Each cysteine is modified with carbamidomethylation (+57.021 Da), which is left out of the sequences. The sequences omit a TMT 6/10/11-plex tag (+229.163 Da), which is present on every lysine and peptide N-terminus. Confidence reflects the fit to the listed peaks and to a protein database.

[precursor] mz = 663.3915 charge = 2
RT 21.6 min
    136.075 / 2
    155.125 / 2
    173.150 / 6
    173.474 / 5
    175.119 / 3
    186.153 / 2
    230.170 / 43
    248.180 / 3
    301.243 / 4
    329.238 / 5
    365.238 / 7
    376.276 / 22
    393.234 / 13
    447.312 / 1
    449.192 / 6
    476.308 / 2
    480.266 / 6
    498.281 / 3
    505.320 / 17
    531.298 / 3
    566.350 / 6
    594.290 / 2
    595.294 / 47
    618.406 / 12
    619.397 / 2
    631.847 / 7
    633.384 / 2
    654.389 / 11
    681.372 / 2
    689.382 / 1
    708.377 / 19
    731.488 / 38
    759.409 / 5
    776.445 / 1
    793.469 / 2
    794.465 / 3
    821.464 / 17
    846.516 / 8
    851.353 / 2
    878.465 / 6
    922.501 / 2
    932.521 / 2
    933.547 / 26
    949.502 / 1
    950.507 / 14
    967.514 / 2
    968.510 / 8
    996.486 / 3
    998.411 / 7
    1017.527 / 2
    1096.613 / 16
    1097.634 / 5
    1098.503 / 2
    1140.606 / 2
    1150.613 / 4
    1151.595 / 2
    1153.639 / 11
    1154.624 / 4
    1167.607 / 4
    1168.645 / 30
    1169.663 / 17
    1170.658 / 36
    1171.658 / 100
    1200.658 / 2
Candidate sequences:
* YSDLIEK | 99%
Molecular formula: C55[13C]8H102N10[15N]2O18
Matched intensity: 47%
Backbone bonds with an ion: 6 of 6
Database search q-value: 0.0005
Source protein: Uncharacterized protein (CHLRE_06g258700v5, A0A2K3DMK8)
Residues: 757-763
Organism: Chlamydomonas reinhardtii
Order taken from the database: none
Peaks accounted for: y1 376.276, y2 505.320, y3 618.406, y4 731.488, y5 846.516, y6 933.547, b1 393.234, b2 480.266, b3 595.294, b4 708.377, b5 821.464, b6 950.507, a1 365.238, a5 793.469, prec-18(2+) 654.389, imm(Y) 136.075, whole tag 230.170

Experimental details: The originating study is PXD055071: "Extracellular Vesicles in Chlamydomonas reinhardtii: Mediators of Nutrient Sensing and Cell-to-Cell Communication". Sample from Chlamydomonas reinhardtii. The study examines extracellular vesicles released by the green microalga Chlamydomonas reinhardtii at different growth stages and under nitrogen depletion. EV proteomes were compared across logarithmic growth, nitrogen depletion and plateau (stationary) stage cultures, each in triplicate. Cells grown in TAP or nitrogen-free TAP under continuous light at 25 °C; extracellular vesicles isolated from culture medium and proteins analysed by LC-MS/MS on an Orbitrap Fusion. The sample: material: extracellular vesicles from culture medium. Digestion was done with trypsin. The instrument was Orbitrap Fusion, and the fragmentation method was HCD.